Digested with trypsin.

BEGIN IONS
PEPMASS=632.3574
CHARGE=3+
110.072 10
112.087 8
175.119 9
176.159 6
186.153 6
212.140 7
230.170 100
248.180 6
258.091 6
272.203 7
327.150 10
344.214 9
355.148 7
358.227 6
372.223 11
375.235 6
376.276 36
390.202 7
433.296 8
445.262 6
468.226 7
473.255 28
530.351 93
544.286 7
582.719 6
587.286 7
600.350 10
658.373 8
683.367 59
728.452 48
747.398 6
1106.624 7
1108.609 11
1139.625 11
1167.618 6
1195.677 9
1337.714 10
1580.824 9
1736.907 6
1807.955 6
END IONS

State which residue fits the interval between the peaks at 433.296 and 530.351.
Difference 97.055, in line with proline (P) (residue mass 97.053).

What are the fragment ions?
m/z 112.087: imm R-NH3
m/z 230.170: cleaved tag
m/z 258.091: internal PC[Carbamidomethyl]
m/z 344.214: b1
m/z 376.276: y1
m/z 433.296: y2
m/z 445.262: a2
m/z 468.226: internal PPC[Carbamidomethyl]L
m/z 473.255: b2
m/z 530.351: y3
m/z 544.286: b3
m/z 683.367: b10++
m/z 728.452: y5
m/z 1139.625: a8
m/z 1167.618: b8
m/z 1195.677: y9

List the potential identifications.
[TMT6plex]-NEARPPC[Carbamidomethyl]LPTPGK[TMT6plex] - secure, 99%

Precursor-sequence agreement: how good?
That is an error of +0.2 ppm, since the calculated m/z is 632.3573.

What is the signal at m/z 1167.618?
The peak at m/z 1167.618 belongs to b8, i.e. the first 8 residues (NEARPPCL), charge 1+.

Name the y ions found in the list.
y1, y2, y3, y5 and y9.

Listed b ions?
b1, b2, b3, b8 and b10.